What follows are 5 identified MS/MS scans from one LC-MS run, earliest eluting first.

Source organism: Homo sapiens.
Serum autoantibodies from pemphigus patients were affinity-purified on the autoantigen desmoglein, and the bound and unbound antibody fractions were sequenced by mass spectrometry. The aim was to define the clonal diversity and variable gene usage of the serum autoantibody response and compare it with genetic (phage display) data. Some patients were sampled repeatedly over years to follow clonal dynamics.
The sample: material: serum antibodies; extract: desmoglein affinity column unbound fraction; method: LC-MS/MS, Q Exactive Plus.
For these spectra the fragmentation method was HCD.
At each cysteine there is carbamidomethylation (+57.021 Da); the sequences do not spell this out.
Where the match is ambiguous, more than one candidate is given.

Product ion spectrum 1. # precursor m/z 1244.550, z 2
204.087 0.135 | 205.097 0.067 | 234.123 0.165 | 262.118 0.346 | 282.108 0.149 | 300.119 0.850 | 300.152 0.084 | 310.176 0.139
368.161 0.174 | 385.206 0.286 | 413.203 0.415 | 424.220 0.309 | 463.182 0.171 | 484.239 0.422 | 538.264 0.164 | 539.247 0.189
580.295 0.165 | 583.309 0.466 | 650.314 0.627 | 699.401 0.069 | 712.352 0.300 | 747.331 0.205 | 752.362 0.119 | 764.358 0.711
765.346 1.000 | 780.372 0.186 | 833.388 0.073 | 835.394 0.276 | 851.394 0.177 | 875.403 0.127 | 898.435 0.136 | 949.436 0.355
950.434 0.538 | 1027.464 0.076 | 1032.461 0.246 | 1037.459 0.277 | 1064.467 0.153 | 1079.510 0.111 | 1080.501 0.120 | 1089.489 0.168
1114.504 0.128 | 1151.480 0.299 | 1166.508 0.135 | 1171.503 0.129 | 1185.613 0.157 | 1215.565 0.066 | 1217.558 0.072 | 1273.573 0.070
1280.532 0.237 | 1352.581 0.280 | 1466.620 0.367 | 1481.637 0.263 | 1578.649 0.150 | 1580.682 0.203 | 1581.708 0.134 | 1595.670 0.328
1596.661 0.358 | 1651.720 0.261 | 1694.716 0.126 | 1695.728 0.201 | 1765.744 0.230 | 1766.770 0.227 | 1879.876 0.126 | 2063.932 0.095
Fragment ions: 282.108 int PSD-H2O | 300.119 int PSD | 300.152 int DIA | 310.176 y2 | 413.203 int PSDI | 424.220 y3 | 463.182 int YPSD | 484.239 int PSDIA | 538.264 y4 | 583.309 int PSDIAV | 747.331 y6-NH3 | 764.358 y6 | 875.403 y7-NH3 | 949.436 y8 | 1032.461 y18-NH3²⁺ | 1064.467 y9 | 1089.489 y19²⁺ | 1151.480 y10 | 1280.532 y11 | 1466.620 y12 | 1578.649 b14-H2O | 1595.670 y13 | 1596.661 b14 | 1694.716 y14 | 1695.728 y14 M+1 | 1765.744 y15
Call: FYPSDIAVEWESN(deam)GQPENNYK - fairly confident

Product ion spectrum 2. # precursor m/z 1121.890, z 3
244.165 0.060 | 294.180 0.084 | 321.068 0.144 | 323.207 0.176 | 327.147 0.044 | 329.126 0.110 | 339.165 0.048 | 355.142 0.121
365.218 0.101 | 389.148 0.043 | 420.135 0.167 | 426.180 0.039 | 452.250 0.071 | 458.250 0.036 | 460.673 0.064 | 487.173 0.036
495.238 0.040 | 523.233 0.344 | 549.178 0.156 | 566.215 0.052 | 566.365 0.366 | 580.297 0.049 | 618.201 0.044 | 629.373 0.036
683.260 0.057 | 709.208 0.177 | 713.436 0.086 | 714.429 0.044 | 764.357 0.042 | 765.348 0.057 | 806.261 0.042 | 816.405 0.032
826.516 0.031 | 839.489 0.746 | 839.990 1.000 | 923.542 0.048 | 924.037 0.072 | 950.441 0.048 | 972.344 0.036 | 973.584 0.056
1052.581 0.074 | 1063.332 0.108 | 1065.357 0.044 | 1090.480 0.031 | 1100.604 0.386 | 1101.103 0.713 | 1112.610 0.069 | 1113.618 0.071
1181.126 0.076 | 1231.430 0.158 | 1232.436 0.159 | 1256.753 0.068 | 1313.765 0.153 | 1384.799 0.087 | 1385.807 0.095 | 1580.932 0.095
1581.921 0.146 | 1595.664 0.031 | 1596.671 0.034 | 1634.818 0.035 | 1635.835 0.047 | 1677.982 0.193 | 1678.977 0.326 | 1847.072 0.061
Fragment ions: 244.165 y2 | 294.180 int PPV | 323.207 int PPK | 329.126 int CPA | 355.142 int CPP | 365.218 int APPV | 389.148 int CVE | 420.135 int CCV | 426.180 int PCPA | 523.233 int PPCPA | 549.178 int CCVE | 566.365 y5 | 713.436 y6 | 826.516 y7 | 839.489 y16²⁺ | 839.990 y16²⁺ M+1 | 923.542 y18²⁺ | 924.037 y18²⁺ M+1 | 973.584 y8 | 1100.604 y21²⁺ | 1101.103 y21²⁺ M+1 | 1256.753 y11 | 1313.765 y12 | 1384.799 y13 | 1385.807 y13 M+1 | 1580.932 y15 | 1677.982 y16 | 1678.977 y16 M+1
Call: (ac)-ERKCCVECPPCPAPPVAGPSVFLFPPKPK - fairly confident; ERK(ac)CCVECPPCPAPPVAGPSVFLFPPKPK - doubtful
Localization is not certain.

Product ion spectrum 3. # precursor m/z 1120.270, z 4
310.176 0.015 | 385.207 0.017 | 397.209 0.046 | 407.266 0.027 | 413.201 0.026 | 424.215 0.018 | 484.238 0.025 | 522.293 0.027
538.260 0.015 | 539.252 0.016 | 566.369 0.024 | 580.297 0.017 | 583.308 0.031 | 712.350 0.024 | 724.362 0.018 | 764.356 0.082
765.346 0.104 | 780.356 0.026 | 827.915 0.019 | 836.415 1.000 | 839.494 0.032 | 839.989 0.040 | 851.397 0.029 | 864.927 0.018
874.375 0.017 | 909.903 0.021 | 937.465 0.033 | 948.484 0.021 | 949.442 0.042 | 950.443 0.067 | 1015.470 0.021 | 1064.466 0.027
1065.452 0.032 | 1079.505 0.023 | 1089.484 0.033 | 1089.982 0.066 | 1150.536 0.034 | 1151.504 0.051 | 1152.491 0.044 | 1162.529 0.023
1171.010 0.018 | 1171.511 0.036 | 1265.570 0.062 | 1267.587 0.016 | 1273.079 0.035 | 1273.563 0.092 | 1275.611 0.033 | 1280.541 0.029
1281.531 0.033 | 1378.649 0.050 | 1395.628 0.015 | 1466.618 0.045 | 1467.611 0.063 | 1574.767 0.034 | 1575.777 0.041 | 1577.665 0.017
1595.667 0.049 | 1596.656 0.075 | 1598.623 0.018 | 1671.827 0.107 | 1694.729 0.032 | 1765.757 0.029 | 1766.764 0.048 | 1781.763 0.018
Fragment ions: 310.176 y2 | 424.215 y3 | 538.260 y4 | 764.356 y6 | 780.356 b13-H2O²⁺ | 949.442 y8 | 1064.466 y9 | 1151.504 y10 | 1280.541 y11 | 1466.618 y12 | 1467.611 y12 M+1 | 1577.665 y13-H2O | 1595.667 y13 | 1694.729 y14 | 1781.763 y15
Call: REEMTKNQVSLTCLVKGFYPSDISVEWESN(deam)GQPENNYK - fairly confident

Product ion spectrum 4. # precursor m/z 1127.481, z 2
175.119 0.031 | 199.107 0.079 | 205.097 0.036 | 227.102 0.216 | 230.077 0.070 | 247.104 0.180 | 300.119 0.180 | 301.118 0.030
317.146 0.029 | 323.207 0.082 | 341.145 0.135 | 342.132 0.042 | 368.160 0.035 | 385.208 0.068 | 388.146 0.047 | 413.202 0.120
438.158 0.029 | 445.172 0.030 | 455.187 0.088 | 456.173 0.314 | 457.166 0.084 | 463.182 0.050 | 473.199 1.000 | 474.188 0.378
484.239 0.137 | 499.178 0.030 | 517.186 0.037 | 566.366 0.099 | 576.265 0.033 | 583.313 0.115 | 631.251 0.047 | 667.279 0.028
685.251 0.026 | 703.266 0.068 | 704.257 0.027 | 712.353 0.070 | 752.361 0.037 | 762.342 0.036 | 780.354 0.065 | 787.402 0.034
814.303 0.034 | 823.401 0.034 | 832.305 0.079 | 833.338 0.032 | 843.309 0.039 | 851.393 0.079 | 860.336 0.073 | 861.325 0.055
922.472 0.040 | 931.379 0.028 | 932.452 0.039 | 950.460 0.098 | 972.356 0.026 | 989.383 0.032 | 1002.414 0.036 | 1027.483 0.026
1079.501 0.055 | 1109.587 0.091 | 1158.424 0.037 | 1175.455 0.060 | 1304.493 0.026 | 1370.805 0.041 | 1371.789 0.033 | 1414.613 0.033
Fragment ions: 199.107 int PE-CO | 205.097 b2 | 227.102 int PE | 230.077 y2-NH3 | 247.104 y2 | 300.119 int PSD | 341.145 int PEN | 368.160 b3 | 388.146 int SN(deam)GQ | 413.202 int PSDI | 445.172 int EWE | 455.187 y4-H2O | 456.173 y4-NH3 | 463.182 int YPSD | 473.199 y4 | 484.239 int PSDIA | 752.361 a7 | 762.342 b7-H2O | 780.354 b7 | 823.401 a8 | 843.309 y8-NH3 | 851.393 b8 | 860.336 y8 | 932.452 b9-H2O | 950.460 b9 | 972.356 y9-NH3 | 989.383 y9 | 1079.501 b10 | 1158.424 y10-NH3 | 1175.455 y10 | 1304.493 y11
Call: GFYPSDIAVEWESN(deam)GQPENN - fairly confident; GFYPSDIAVEWESNGQ(deam)PENN - doubtful
Localization is not certain.

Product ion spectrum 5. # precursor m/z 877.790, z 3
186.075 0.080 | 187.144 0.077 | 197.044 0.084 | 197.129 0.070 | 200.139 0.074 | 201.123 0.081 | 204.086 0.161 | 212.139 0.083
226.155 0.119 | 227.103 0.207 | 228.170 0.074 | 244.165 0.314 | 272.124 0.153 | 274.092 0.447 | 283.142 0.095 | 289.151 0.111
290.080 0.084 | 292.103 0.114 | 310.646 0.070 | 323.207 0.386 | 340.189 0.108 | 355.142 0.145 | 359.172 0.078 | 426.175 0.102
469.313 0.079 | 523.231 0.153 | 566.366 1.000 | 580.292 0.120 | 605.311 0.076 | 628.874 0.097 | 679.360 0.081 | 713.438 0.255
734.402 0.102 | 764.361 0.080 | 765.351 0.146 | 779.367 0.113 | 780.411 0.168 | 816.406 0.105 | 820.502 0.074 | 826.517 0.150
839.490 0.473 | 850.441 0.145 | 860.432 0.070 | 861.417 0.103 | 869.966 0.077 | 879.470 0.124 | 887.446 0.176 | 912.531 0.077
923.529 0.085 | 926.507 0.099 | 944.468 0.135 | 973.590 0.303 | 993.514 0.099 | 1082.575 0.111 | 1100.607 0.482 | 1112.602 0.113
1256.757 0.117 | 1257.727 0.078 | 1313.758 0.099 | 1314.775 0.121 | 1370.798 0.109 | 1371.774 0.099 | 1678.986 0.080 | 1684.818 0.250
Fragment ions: 226.155 y2-H2O | 244.165 y2 | 272.124 b2 | 323.207 int PPK | 355.142 int CPP | 469.313 y4 | 523.231 int PPCPA | 566.366 y5 | 628.874 y11²⁺ | 713.438 y6 | 826.517 y7 | 839.490 y16²⁺ | 923.529 y18²⁺ | 973.590 y8 | 1100.607 y21²⁺ | 1313.758 y12
Call: (carb)-VECPPCPAPPVAGPSVFLFPPKPK - confident